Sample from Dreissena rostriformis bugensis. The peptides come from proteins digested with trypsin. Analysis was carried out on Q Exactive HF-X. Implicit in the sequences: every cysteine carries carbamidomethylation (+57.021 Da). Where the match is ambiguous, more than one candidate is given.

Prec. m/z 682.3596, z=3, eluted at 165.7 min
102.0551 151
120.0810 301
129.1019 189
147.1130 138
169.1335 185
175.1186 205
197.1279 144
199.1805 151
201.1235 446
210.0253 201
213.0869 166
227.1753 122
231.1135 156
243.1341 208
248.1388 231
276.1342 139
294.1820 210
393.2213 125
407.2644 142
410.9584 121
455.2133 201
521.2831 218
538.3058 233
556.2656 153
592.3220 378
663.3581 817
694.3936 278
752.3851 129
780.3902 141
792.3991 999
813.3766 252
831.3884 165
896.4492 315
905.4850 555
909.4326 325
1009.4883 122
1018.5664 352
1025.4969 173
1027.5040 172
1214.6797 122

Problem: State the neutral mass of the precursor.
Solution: First m/z − 1.00728, then × 3: 2044.057 Da.

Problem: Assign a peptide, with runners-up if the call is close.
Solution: QFPDIETPVLIEAAQFAR
Confidence: 99%

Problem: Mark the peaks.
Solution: y1 (175.1186) | y3 (393.2213) | y4 (521.2831) | y5 (592.3220) | y6 (663.3581) | y7 (792.3991) | y8 (905.4850) | y9 (1018.5664) | y11 (1214.6797) | b2 (276.1342) | b7 (831.3884) | b9 (1027.5040) | b7-H2O (813.3766) | b9-H2O (1009.4883) | a2 (248.1388) | internal-PV-CO (169.1335) | internal-PV (197.1279) | internal-LI-CO (199.1805) | internal-PD (213.0869) | internal-LI (227.1753) | internal-IE (243.1341) | internal-PDIE (455.2133) | imm. E (102.0551) | imm. F (120.0810)

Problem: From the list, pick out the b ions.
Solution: b2, b7 and b9.